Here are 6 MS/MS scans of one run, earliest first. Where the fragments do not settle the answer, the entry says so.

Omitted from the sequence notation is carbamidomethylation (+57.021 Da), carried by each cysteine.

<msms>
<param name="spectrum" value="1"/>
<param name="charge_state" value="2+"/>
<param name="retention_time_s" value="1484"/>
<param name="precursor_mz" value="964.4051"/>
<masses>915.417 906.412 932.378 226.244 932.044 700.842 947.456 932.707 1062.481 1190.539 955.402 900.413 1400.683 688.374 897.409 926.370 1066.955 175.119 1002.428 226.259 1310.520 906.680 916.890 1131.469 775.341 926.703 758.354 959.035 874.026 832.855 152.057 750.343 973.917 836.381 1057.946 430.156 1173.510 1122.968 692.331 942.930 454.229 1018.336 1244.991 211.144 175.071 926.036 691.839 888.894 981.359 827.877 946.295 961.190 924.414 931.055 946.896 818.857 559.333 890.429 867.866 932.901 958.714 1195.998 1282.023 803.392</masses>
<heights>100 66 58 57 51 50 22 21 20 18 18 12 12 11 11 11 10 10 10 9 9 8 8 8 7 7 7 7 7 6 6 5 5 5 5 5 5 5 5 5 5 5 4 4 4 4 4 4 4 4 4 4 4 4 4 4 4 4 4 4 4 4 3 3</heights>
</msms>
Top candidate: GTSS[Phospho]DPIQDGSDEQQKR
Confidence: 60%
Competing matches: GTS[Phospho]SDPIQDGSDEQQKR (confidence 35%)
The site of the modification is ambiguous.
What each peak is, assuming the first: 175.119: y1 | 430.156: b5-H3PO4 | 454.229: int(DPIQ) | 559.333: y4 | 688.374: y5 | 691.839: y12-H2O(2+) | 692.331: y12-NH3(2+) | 700.842: y12(2+) | 758.354: y13(2+) | 803.392: y6 | 832.855: y14-H2O(2+) | 836.381: y15-H3PO4(2+) | 890.429: y7 | 915.417: precursor-H3PO4(2+) | 947.456: y8 | 955.402: precursor-H2O(2+) | 981.359: b9 | 1062.481: y9 | 1173.510: y10-NH3 | 1190.539: y10 | 1400.683: y12

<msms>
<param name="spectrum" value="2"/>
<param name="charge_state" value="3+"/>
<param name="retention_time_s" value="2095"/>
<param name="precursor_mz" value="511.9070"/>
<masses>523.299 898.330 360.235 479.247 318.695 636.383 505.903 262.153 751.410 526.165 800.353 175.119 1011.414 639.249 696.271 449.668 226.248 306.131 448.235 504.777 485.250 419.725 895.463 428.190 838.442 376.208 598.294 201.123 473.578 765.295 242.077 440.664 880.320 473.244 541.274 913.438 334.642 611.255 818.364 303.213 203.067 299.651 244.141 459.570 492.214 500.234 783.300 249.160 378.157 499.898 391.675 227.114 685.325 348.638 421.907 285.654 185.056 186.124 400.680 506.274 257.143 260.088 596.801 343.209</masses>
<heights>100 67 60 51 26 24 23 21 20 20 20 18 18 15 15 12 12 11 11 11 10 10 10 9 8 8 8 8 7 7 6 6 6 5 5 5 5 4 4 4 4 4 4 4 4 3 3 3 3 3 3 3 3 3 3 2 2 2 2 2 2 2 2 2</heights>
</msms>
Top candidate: SRS[Phospho]DLGSDLYGKR
Confidence: 99%
Competing matches: none
Mods: phosphorylation on S3
Share of listed intensity explained: 88%
What each peak is: 175.119: y1 | 185.056: int(SD-H2O) | 186.124: int(GK) | 203.067: int(SD) | 227.114: b2-NH3 | 242.077: int(GSD-H2O) | 244.141: b2 | 260.088: int(GSD) | 262.153: y4(2+) | 299.651: b6-H3PO4(2+) | 303.213: y2 | 318.695: y5(2+) | 343.209: y3-NH3 | 348.638: b6(2+) | 360.235: y3 | 376.208: y6(2+) | 400.680: b8-H3PO4(2+) | 419.725: y7(2+) | 428.190: b4-H3PO4 | 440.664: b8-H2O(2+) | 448.235: y8(2+) | 449.668: b8(2+) | 479.247: precursor-H3PO4(3+) | 504.777: y9(2+) | 505.903: precursor-H2O(3+) | 506.274: y4-NH3 | 523.299: y4 | 526.165: b4 | 541.274: b5-H3PO4 | 596.801: y11-H3PO4(2+) | 598.294: b6-H3PO4 | 611.255: a5 | 636.383: y5 | 639.249: b5 | 685.325: b7-H3PO4 | 696.271: b6 | 751.410: y6 | 765.295: b7-H2O | 783.300: b7 | 800.353: b8-H3PO4 | 838.442: y7 | 880.320: b8-H2O | 895.463: y8 | 898.330: b8 | 913.438: b9-H3PO4 | 1011.414: b9

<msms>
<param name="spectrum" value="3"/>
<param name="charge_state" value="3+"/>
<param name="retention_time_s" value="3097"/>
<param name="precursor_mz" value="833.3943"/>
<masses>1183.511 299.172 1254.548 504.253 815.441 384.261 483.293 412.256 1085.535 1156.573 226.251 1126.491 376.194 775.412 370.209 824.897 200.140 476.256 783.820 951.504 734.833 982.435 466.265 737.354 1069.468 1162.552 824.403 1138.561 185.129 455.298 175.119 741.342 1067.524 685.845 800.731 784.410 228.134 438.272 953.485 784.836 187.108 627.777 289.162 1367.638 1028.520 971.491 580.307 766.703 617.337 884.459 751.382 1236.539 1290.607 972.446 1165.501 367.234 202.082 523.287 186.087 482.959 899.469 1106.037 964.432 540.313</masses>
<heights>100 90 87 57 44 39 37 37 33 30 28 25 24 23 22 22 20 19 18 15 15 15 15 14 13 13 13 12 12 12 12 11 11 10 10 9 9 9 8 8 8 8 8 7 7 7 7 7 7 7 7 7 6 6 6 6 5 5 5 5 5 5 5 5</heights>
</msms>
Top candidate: NSS[Phospho]PPSPLHPAASHSPPPPQPYR
Confidence: 50%
Competing matches: NSSPPS[Phospho]PLHPAASHSPPPPQPYR (confidence 30%); NSSPPSPLHPAASHS[Phospho]PPPPQPYR (confidence 5%)
The site of the modification is ambiguous.
What each peak is, assuming the first: 175.119: y1 | 202.082: b2 | 476.256: y8(2+) | 751.382: y14(2+) | 800.731: precursor-H3PO4(3+) | 951.504: y8 | 1067.524: b11-H3PO4 | 1138.561: b12-H3PO4 | 1165.501: b11 | 1236.539: b12

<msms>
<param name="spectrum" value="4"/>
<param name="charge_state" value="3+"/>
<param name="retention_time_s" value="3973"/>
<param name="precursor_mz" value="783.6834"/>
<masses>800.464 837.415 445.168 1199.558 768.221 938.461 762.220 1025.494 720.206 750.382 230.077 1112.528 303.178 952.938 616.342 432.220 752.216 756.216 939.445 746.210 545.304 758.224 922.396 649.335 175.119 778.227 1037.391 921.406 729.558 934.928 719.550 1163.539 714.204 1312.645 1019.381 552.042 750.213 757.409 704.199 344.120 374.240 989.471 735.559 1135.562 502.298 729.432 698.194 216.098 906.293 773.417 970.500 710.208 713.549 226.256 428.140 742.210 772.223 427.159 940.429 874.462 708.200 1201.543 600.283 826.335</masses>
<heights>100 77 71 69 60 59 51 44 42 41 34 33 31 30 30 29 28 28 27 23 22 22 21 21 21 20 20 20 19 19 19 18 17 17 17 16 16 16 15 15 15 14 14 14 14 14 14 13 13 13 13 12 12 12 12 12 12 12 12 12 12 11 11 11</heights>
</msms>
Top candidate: DNNTPS[Phospho]QSIISSSTSTM[Oxidation]QNLK
Confidence: 90%
Competing matches: DNNTPSQS[Phospho]IISSSTSTM[Oxidation]QNLK (confidence 10%)
The site of the modification is ambiguous.
Mods: phosphorylation on S6 and oxidation on M17
Share of listed intensity explained: 43%
What each peak is, assuming the first: 216.098: int(NT) | 230.077: b2 | 344.120: b3 | 374.240: y3 | 427.159: b4-H2O | 428.140: b4-NH3 | 445.168: b4 | 502.298: y4 | 600.283: y11(2+) | 649.335: y5 | 750.382: y6 | 773.417: y7-CH4SO | 826.335: b8-H3PO4 | 837.415: y7 | 874.462: y8-CH4SO | 906.293: b8-H2O | 938.461: y8 | 952.938: y17(2+) | 1019.381: b9-H2O | 1025.494: y9 | 1037.391: b9 | 1112.528: y10 | 1135.562: y11-CH4SO | 1199.558: y11 | 1312.645: y12

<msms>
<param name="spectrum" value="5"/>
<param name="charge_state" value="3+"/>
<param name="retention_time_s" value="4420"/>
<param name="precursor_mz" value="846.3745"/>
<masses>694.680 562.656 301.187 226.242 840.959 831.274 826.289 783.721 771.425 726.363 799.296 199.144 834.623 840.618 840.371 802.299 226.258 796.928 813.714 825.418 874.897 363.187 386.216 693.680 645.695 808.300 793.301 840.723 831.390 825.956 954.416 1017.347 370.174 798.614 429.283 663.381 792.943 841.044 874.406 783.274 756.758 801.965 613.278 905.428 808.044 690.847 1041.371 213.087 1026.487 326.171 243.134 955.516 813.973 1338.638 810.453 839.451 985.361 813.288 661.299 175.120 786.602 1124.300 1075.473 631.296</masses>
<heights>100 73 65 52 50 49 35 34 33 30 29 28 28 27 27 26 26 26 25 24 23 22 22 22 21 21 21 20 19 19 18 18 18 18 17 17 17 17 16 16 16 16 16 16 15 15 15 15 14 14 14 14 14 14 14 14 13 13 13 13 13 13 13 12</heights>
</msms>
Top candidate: GTGTANQCPTIDGGS[Phospho]ETFSFKPGK
Confidence: 55%
Competing matches: GTGTANQCPTIDGGSET[Phospho]FSFKPGK (confidence 30%)
The site of the modification is ambiguous.
What each peak is, assuming the first: 301.187: y3 | 370.174: b5-H2O | 429.283: y4 | 661.299: y12(2+) | 663.381: y6 | 726.363: y14-H3PO4(2+) | 810.453: y7 | 813.714: precursor-H3PO4(3+) | 825.418: y16-H3PO4(2+) | 840.371: precursor-H2O(3+) | 874.406: y16(2+) | 905.428: y17-H3PO4(2+) | 954.416: y17(2+) | 1026.487: y19-H3PO4(2+) | 1075.473: y19(2+) | 1338.638: y13-H3PO4

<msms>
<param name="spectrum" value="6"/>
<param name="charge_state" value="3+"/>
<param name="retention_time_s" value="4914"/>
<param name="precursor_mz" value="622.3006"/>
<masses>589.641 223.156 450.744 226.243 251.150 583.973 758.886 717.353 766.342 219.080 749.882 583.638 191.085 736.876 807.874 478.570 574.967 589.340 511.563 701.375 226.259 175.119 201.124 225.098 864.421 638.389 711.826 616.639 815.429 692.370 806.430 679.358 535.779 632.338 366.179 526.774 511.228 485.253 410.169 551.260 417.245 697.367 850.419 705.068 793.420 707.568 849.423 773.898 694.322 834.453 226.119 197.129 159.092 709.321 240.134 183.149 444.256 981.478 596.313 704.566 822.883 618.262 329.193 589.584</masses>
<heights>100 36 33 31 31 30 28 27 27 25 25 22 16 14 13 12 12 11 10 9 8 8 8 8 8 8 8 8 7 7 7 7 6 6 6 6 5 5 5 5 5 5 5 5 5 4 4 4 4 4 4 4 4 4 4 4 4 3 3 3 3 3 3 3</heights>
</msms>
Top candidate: HIDFALTS[Phospho]PFGGGRPGR
Confidence: 98%
Competing matches: none
Mods: phosphorylation on S8
Share of listed intensity explained: 41%
What each peak is: 175.119: y1 | 223.156: a2 | 251.150: b2 | 329.193: y3 | 366.179: b3 | 450.744: y9(2+) | 485.253: y10-H3PO4(2+) | 535.779: y11-H3PO4(2+) | 589.641: precursor-H3PO4(3+) | 679.358: b6-H2O | 697.367: b6 | 701.375: y14-H3PO4(2+) | 758.886: y15-H3PO4(2+) | 807.874: y15(2+) | 815.429: y16-H3PO4(2+) | 864.421: y16(2+)

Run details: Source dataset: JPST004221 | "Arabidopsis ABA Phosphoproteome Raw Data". Species of origin: Arabidopsis thaliana. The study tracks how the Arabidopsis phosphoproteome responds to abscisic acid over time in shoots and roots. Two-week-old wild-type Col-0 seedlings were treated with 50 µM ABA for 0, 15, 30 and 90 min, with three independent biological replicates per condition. Sample details: strain: Col-0; genotype: wild type; material: shoot; treatment: abscisic acid (ABA); dose: 50 µM; time: 90 min; extract: phosphopeptide enrichment (HAMMOC). The peptides come from proteins digested with trypsin. Instrument: Q Exactive, HCD.